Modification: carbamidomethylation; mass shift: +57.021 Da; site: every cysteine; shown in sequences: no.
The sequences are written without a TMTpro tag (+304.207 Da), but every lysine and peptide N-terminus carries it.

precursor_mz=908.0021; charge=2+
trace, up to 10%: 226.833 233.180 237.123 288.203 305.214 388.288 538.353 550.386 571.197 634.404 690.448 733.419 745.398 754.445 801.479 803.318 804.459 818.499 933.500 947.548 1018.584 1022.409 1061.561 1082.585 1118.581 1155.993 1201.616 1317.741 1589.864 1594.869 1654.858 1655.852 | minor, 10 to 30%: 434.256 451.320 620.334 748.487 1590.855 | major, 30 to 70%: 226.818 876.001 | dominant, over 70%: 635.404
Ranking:
1. EWLAEQGM(ox)VK (99%)
PTMs: oxidation on M8
Formula: C69[13C]14H133N15[15N]4O23S
Precursor mass error: +0.2 ppm
Explained intensity: 41%
Precursor neutral mass: 1813.990 Da
Annotation:
305.214: tag ion
434.256: b1
451.320: y1
550.386: y2
620.334: b2
690.448: y4-CH4SO
733.419: b3
754.445: y4
804.459: b4
876.001: precursor-CH4SO^2
933.500: b5
947.548: y6-CH4SO
1018.584: y7-CH4SO
1061.561: b6
1082.585: y7
1118.581: b7
1201.616: b8-CH4SO
1317.741: y9-CH4SO

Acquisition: The protease used was trypsin. The instrument was Orbitrap Fusion Lumos.